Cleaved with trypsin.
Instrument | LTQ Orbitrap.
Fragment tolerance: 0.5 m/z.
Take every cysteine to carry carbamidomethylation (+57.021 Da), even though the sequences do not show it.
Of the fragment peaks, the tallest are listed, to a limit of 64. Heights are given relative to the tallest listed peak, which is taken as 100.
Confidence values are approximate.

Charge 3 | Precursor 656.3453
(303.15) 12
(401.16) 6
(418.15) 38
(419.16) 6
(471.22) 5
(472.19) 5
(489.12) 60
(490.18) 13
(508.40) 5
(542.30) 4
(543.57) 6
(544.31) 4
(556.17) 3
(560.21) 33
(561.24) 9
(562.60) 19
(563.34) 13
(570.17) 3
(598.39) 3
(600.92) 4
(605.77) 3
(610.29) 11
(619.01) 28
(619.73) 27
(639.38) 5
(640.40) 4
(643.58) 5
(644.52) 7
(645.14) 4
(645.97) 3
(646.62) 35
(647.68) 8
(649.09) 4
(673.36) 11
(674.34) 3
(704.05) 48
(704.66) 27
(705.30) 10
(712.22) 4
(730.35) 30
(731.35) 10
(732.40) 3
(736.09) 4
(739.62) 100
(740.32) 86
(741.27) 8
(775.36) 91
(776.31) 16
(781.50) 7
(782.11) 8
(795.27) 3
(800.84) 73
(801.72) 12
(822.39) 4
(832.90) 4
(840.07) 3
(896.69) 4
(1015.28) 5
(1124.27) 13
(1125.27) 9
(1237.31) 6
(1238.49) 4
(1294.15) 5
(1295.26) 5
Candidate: VPNTDNLGLEAIGLAADQR (prob. 0.90)
Modifications: none; Mass error: +1.1 ppm; Share of listed intensity explained: 54%; Precursor neutral mass: 1966.014 Da
Assigned peaks: 303.15 -> y2, 401.16 -> y3-NH3, 418.15 -> y3, 419.16 -> y3 isotope, 471.22 -> y4-H2O, 489.12 -> y4, 490.18 -> y4 isotope, 542.30 -> y5-H2O, 560.21 -> y5, 561.24 -> y5 isotope, 562.60 -> b11++, 610.29 -> b12-H2O++, 619.73 -> b12++, 673.36 -> y6, 674.34 -> y6 isotope, 704.05 -> b14++, 730.35 -> y7, 731.35 -> y7 isotope, 739.62 -> b15++, 775.36 -> b16++, 832.90 -> b17++